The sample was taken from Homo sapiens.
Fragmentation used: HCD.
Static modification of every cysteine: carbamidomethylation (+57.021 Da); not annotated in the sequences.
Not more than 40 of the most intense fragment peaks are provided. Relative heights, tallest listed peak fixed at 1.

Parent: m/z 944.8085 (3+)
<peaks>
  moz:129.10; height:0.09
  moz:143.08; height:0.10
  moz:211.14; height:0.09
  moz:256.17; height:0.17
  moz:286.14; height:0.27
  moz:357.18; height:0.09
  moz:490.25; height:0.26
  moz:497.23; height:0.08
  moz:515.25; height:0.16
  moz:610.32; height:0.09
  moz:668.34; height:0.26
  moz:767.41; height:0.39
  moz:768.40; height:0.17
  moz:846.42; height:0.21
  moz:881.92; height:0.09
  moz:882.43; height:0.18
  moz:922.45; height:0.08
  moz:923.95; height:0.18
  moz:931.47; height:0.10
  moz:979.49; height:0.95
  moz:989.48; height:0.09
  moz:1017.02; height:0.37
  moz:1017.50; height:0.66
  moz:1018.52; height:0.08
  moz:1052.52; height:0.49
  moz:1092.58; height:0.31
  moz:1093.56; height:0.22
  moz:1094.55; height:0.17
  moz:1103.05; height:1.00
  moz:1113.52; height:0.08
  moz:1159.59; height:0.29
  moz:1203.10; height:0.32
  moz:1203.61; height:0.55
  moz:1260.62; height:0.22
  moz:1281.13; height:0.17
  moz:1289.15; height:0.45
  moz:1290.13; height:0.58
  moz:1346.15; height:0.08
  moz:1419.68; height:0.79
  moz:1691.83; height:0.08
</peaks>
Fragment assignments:
y5: 668.34
y6: 767.41
y7: 882.43
y8: 979.49
y8++: 490.25
y9: 1092.58
y12: 1419.68
y15: 1691.83
y15++: 846.42
y17++: 931.47
y19++: 1017.02
y20++: 1052.52
y21++: 1103.05
y22++: 1159.59
y23++: 1203.10
y24++: 1260.62
y25++: 1289.15
b2: 143.08
b3: 256.17
b6: 515.25
y21-NH3++: 1094.55
b6-H2O: 497.23
b7-H2O: 610.32
LP internal: 211.14
LGD internal: 286.14
ALGD internal: 357.18
y23++ isotope: 1203.61
What it could be:
* AALGDSLTAGNGIGSKPDDLPDVTTQYR | secure, 99%
Mods: none
Theoretical neutral mass: 2831.3937 Da
Intensity explained: 77%
Protein match: Phospholipase B1, membrane-associated (PLB1, Q6P1J6)
Position in protein: 742-769
Measured neutral mass: 2831.404 Da